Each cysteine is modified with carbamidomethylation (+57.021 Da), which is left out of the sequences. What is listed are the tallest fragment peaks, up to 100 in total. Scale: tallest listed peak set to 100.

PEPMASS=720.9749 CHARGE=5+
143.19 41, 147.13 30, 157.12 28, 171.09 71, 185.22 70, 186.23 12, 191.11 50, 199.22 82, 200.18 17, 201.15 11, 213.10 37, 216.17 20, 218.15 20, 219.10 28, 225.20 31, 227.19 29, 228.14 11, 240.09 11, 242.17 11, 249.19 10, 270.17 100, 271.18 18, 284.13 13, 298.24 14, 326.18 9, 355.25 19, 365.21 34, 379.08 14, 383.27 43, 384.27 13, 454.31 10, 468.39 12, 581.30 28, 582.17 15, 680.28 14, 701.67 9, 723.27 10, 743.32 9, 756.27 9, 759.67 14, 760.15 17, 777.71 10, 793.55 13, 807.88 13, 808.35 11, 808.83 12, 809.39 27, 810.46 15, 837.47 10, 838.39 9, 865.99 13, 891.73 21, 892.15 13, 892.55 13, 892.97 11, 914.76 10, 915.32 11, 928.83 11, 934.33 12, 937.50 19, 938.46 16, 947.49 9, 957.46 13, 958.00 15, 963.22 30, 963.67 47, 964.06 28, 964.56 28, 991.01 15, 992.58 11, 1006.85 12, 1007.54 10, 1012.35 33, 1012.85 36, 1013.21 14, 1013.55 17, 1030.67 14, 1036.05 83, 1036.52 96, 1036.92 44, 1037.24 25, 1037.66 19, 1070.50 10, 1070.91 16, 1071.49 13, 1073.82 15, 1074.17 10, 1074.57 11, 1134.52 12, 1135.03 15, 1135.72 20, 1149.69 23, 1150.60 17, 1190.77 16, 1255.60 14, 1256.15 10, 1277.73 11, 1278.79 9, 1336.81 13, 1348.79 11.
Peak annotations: 147.13 [y1]; 218.15 [y2]; 365.21 [y3]; 581.30 [y5]; 680.28 [y6]; 809.39 [y7]; 937.50 [y8]; 1036.52 [y9]; 1149.69 [y10]; 1277.73 [y11]; 1348.79 [y12]; 807.88 [y14++]; 1070.50 [y18++]; 1135.03 [y19++]; 1255.60 [y21++]; 1336.81 [y22++]; 963.22 [y24+++]; 1012.35 [y25+++]; 1036.05 [y26+++]; 171.09 [b2]; 270.17 [b3]; 383.27 [b4]; 143.19 [a2]; 242.17 [a3]; 355.25 [a4]; 384.27 [b4 isotope]; 810.46 [y7 isotope]; 1150.60 [y10 isotope]; 1278.79 [y11 isotope]
Best match: GLVLIAFSQYLQKCSYDEHAKLVQEVTDFAK, confident
Modified residues: only the fixed ones
Elemental formula: C164H254N40O49S
Calculated mass: 3599.8334 Da
Precursor mass error: +1.3 ppm
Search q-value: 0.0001
Source protein: Albumin (Alb, P07724)
Protein positions: 45-75
Organism: Mus musculus
Stretches of unproven order: G1-L2, S8-Q9, L11-Q12, C14-D17, E18-H19, T27-D28

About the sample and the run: The sample originates from Mus musculus. Peptides were generated by digestion with trypsin. Fragment m/z values are accurate only to about 0.5.